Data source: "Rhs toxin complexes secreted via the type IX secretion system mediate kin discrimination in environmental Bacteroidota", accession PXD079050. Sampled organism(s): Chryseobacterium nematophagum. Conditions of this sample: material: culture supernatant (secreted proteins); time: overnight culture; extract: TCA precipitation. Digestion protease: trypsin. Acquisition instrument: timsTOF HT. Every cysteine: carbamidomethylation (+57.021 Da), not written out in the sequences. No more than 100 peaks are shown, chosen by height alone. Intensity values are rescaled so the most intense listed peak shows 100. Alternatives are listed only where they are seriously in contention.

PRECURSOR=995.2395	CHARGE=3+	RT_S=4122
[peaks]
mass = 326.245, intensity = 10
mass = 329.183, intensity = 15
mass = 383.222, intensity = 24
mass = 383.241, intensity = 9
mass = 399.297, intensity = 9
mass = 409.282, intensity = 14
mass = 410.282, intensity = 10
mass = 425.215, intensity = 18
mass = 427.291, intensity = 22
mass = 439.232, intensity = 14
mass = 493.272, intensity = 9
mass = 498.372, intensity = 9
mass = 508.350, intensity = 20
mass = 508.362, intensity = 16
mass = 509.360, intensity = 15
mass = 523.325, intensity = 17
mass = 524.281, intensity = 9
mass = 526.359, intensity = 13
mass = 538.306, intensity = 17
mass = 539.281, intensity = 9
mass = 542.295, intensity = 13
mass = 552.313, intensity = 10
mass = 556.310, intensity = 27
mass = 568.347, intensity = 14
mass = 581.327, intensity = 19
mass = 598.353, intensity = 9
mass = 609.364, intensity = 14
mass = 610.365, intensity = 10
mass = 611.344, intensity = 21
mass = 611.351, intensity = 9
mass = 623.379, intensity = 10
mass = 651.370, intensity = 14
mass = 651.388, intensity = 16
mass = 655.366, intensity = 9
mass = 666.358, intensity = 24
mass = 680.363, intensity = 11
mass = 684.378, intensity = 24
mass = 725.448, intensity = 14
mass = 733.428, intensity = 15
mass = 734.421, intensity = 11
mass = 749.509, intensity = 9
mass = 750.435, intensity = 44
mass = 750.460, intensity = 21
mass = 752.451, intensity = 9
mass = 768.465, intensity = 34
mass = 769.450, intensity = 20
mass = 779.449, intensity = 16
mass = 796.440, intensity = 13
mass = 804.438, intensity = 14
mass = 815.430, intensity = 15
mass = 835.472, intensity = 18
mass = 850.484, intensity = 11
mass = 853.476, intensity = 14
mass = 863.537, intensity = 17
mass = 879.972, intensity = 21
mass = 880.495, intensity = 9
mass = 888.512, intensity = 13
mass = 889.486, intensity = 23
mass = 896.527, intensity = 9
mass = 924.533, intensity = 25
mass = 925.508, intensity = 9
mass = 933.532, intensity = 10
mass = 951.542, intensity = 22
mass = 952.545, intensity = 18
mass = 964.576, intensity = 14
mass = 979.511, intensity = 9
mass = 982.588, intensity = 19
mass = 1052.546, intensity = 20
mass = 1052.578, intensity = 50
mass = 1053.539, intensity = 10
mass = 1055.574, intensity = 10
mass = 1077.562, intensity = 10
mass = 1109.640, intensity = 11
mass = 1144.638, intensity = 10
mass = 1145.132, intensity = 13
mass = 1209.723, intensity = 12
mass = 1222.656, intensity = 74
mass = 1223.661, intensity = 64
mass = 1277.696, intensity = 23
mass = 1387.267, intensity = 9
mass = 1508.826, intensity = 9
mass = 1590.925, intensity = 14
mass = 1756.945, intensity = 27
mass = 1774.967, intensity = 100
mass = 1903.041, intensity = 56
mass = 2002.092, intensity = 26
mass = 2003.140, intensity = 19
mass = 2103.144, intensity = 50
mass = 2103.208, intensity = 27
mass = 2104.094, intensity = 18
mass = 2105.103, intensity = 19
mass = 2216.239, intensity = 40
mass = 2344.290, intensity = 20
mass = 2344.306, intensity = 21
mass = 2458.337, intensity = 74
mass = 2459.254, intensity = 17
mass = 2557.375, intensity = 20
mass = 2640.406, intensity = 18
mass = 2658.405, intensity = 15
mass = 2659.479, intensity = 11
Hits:
1) VLLTVNGAITVGAPAVNGIAVEAEILDHVK	90%
Modified residues: none; Chemical formula: C134H227N35O41; Calculated mass: 2982.6754 Da; Precursor error: +7.1 ppm; Explained intensity: 39%; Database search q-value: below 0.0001; Source protein: Large ribosomal subunit protein bL21 (rplU, A0A3M7LDR0); Taxon: Chryseobacterium nematophagum; Observed mass: 2982.697 Da; Order not shown by the fragments: V1-L3, G7-A8, G12-A13, P14-N17, G18-A23, E24-I25, L26-D27, H28-K30
Assigned peaks:
383.241 y(3) +HVK
611.351 y(5) +LD
853.476 y(7) +EI
1774.967 y(17)
1903.041 y(19) +GA
2002.092 y(20) +V
2103.144 y(21) +T
2216.239 y(22) +I
2344.290 y(24) +GA
2458.337 y(25) +N
2557.375 y(26) +V
326.245 b(3) +VLL
427.291 b(4) +T
526.359 b(5) +V
768.465 b(8) +NGA
982.588 b(10) +IT
1209.723 b(13) +VGA
1590.925 b(17)
835.472 y(7)-18
1756.945 y(17)-18
2640.406 y(27)-18
409.282 b(4)-18
508.350 b(5)-18
623.379 b(6)-17
750.460 b(8)-18
863.537 b(9)-18
964.576 b(10)-18
399.297 a(4)
329.183 int. TVGA
439.232 int. PAVNG
552.313 int. PAVNGI